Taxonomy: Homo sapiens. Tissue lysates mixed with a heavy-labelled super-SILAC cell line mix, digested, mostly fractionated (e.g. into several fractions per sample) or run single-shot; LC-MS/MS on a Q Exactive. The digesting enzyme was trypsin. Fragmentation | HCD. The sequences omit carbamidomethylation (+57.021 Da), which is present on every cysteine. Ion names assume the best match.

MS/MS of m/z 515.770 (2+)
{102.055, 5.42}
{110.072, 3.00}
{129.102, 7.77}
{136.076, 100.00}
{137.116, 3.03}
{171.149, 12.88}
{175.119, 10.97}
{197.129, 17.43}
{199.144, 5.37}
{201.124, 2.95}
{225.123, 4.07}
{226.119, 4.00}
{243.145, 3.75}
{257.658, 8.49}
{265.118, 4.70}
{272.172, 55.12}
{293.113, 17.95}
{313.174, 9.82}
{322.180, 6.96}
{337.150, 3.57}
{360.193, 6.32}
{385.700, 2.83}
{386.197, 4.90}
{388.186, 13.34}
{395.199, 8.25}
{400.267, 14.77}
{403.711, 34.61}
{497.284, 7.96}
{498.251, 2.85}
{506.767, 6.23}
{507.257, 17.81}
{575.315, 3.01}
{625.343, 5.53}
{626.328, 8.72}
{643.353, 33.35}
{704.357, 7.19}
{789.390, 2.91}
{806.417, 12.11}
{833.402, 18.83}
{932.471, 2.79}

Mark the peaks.
175.12	y1 +R
272.17	y2 +P
400.27	y3 +K
257.66	y4^2 +N
643.35	y5 +E
322.18	y5^2
806.42	y6 +Y
403.71	y6^2
225.12	b2 +[Gln->pyro-Glu]-QL
388.19	b3 +Y
497.28	y4-NH3
625.34	y5-H2O
626.33	y5-NH3
313.17	y5-H2O^2
789.39	y6-NH3
395.20	y6-NH3^2
197.13	a2
360.19	a3
506.77	prec-H2O^2
507.26	prec-NH3^2
243.15	int NK
265.12	int YE-CO
293.11	int YE
102.06	E immonium
136.08	Y immonium

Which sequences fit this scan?
[Gln->pyro-Glu]-QLYENKPR
Confidence: 99%

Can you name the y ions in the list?
y1, y2, y3, y4, y5 and y6.

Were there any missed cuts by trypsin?
None present.